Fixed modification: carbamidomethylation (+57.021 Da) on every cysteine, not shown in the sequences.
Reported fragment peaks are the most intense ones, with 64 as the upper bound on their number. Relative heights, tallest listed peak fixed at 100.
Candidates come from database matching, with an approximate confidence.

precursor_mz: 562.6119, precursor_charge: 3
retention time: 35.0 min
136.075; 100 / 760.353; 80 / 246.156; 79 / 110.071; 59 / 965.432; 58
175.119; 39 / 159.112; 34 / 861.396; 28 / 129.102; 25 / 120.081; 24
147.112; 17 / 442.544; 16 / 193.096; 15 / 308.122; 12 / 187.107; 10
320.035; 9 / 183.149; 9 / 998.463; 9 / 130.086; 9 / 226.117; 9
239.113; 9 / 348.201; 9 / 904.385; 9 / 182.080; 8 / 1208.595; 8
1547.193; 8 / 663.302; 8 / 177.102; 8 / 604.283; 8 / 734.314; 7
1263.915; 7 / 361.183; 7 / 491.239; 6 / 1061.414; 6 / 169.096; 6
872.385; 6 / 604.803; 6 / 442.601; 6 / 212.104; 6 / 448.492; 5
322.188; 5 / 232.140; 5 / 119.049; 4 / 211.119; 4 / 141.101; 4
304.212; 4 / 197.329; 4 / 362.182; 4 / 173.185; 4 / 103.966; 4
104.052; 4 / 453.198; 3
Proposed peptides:
* VSGYAPLHTPSTNDAR, 99%
Formula: C72H112N22O25
Error: -1.8 ppm
Share of listed intensity explained: 62%
Bond coverage: 9 of 15
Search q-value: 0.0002
Source protein: PDZ domain-containing protein (HMPREF9195_01421, A0AA87TGD0)
Protein positions: 437-452
Precursor neutral mass: 1684.814 Da
Stretches of unproven order: V1-S2, G3-A5, P6-L7, S11-N13
Fragment annotation: 110.071 is Imm-H | 136.075 is Imm-Y | 159.112 is a(2) | 169.096 is b(2)-H2O | 175.119 is y(1) | 187.107 is b(2) | 211.119 is internal HT-CO | 226.117 is b(3)-H2O | 239.113 is internal HT | 246.156 is y(2) | 308.122 is internal SGY | 348.201 is internal PLH | 361.183 is y(3) | 604.803 is y(11)++ | 663.302 is y(6) | 760.353 is y(7) | 861.396 is y(8) | 998.463 is y(9) | 1208.595 is y(11)

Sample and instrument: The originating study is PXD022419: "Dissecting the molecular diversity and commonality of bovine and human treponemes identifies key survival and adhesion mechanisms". Experimental condition: material: cell pellet. Proteolytic enzyme: trypsin. The instrument was Q Exactive.